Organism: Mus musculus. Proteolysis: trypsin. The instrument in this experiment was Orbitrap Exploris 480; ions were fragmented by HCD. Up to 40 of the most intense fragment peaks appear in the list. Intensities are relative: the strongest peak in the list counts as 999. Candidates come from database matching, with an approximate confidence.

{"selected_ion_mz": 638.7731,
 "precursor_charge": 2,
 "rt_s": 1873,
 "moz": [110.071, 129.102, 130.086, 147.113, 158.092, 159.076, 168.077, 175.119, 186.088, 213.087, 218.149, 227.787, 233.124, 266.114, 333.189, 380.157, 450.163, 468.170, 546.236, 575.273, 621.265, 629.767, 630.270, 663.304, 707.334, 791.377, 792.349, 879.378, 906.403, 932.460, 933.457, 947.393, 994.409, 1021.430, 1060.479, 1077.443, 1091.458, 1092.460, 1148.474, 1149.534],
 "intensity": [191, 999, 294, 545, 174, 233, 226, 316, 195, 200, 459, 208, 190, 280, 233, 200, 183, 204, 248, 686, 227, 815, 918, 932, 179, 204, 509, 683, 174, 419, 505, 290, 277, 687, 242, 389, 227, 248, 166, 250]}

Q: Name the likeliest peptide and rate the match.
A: QGPDSESGGEASR
Chance of being right: 0.99

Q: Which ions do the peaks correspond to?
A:
  175.119 y1
  333.189 y3
  663.304 y7
  792.349 y8
  879.378 y9
  994.409 y10
  1091.458 y11
  546.236 y11²⁺
  1148.474 y12
  186.088 b2
  168.077 b2-H2O
  266.114 b3-NH3
  380.157 b4-H2O
  468.170 b5-NH3
  158.092 a2
  629.767 p-H2O²⁺
  630.270 p-NH3²⁺
  159.076 int AS
  213.087 int PD
  1092.460 y11 isotope

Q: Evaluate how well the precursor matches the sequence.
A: The error is -0.9 ppm relative to the theoretical m/z of 638.7736.